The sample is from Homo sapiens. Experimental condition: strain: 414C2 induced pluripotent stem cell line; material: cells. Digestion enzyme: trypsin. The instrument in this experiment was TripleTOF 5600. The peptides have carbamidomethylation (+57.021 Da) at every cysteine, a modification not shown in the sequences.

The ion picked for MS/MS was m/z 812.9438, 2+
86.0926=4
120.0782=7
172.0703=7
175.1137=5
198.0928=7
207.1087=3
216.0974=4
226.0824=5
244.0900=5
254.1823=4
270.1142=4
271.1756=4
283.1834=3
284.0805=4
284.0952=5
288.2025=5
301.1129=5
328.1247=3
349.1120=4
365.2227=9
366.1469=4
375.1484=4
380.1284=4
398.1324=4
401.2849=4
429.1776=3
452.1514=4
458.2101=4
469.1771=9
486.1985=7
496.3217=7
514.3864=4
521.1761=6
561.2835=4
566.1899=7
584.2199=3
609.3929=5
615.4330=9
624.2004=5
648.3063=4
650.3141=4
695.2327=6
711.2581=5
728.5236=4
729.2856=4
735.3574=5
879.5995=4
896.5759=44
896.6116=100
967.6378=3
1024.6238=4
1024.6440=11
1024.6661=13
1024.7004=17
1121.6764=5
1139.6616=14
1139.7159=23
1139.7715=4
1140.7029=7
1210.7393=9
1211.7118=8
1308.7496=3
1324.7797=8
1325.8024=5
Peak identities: 288.20: y2; 226.08: b3-H2O; 244.09: b3; 609.39: y5; 271.18: y2-NH3; 729.29: b7-H2O; 401.28: y3; 216.10: a3
Interpretation: AGDWYGPAVVAHILR
How sure: 90%
Formula: C76H113N21O19 | Monoisotopic mass: 1623.8522 Da | Precursor mass error: +12.8 ppm | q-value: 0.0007 | From protein: Cysteine protease ATG4C (ATG4C, Q96DT6) | Protein positions: 228-242 | Taxon: Homo sapiens | Neutral mass: 1623.873 Da | Order not shown by the fragments: A1-D3, W4-V10, A11-H12, L14-R15